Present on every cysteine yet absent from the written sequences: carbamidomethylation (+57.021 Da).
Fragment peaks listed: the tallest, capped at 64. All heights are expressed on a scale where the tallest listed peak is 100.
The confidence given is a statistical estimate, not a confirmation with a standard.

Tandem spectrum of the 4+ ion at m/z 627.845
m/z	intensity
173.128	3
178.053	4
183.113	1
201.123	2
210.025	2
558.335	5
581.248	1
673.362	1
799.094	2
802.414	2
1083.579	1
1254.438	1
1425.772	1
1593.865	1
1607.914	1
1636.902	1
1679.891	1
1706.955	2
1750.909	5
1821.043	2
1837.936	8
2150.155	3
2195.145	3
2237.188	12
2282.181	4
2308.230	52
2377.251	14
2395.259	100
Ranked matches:
#1 ISASAEELRQRLAPLAEDVRGNL [very likely]
PTMs: none
Chemical formula: C106H182N34O36
Theoretical neutral mass: 2507.3456 Da
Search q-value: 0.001
Source protein: Apolipoprotein A-IV (APOA4, P06727)
Position in protein: 256-278
Stretches of unproven order: A5-E7, L8-A13, P14-A16, V19-N22
Fragment assignments:
558.335  y(5)
673.362  y(6) +D
1083.579  y(10)
1821.043  y(16)
2150.155  y(19) +AEE
2237.188  y(20) +S
2308.230  y(21) +A
2395.259  y(22) +S
799.094  y(22)(3+)
201.123  b(2) +IS
1425.772  b(13)
1706.955  b(16) +PLA
2377.251  b(22)
183.113  b(2)-18
173.128  a(2)

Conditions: The sample was obtained from Homo sapiens. Sample conditions: material: serum. Sample preparation did not include digestion with a protease. The mass spectrometer was Q Exactive.